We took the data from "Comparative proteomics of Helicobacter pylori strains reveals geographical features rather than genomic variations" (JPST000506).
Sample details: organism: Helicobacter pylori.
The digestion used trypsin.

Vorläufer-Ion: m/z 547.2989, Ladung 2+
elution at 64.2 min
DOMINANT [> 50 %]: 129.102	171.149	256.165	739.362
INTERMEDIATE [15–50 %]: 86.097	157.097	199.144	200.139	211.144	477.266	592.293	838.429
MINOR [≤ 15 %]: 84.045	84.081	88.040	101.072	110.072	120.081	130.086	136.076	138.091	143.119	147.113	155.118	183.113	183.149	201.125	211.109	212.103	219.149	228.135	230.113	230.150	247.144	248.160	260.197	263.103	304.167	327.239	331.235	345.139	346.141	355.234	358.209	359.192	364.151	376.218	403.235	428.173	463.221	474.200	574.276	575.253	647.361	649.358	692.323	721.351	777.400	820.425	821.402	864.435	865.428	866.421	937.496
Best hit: GVVVFDTQTK 99%
PTMs: none
Matched intensity: 76%
Residues whose order the peaks leave open: G1-V2
Interpreted peaks: {"84.045": "imm. Q-NH3", "84.081": "imm. K-NH3", "88.040": "imm. D", "101.072": "imm. Q", "120.081": "imm. F", "129.102": "a2", "130.086": "y1-NH3", "147.113": "y1", "157.097": "b2", "171.149": "int VV-CO", "199.144": "int VV", "212.103": "int TQ-H2O", "219.149": "int VF-CO", "230.113": "int TQ", "230.150": "y2-H2O", "247.144": "int VF", "248.160": "y2", "256.165": "b3", "263.103": "int FD", "327.239": "a4", "345.139": "int DTQ", "346.141": "int FDT-H2O", "355.234": "b4", "358.209": "y3-H2O", "359.192": "y3-NH3", "364.151": "int FDT", "376.218": "y3", "463.221": "int VFDT", "477.266": "y4", "592.293": "y5", "721.351": "y6-H2O", "739.362": "y6", "820.425": "y7-H2O", "821.402": "y7-NH3", "838.429": "y7", "937.496": "y8"}